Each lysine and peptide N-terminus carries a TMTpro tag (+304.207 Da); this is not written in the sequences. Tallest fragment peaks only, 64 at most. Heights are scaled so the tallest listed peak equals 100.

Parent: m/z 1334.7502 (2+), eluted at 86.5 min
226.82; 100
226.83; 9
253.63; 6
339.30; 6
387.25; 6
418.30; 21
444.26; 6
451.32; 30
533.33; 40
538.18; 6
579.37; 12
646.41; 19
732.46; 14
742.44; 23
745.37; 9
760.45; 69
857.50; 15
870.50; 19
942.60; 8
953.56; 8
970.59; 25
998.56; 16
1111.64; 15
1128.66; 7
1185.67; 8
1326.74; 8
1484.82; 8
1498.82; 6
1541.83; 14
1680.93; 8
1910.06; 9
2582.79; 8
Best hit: LDLNPIGTGPFQLQQYQK, probability 0.99
Mods: only the fixed ones | Theoretical neutral mass: 2667.4881 Da | Share of listed intensity explained: 63% | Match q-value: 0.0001
Fragment ions:
| m/z | ion |
|---|---|
| 418.30 | b1 |
| 451.32 | y1 |
| 533.33 | b2 |
| 579.37 | y2 |
| 646.41 | b3 |
| 732.46 | a4 |
| 742.44 | y3 |
| 760.45 | b4 |
| 857.50 | b5 |
| 870.50 | y4 |
| 942.60 | a6 |
| 953.56 | b6-NH3 |
| 970.59 | b6 |
| 998.56 | y5 |
| 1111.64 | y6 |
| 1128.66 | b8 |
| 1185.67 | b9 |

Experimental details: Enzyme: trypsin. These spectra were measured on Orbitrap Fusion Lumos.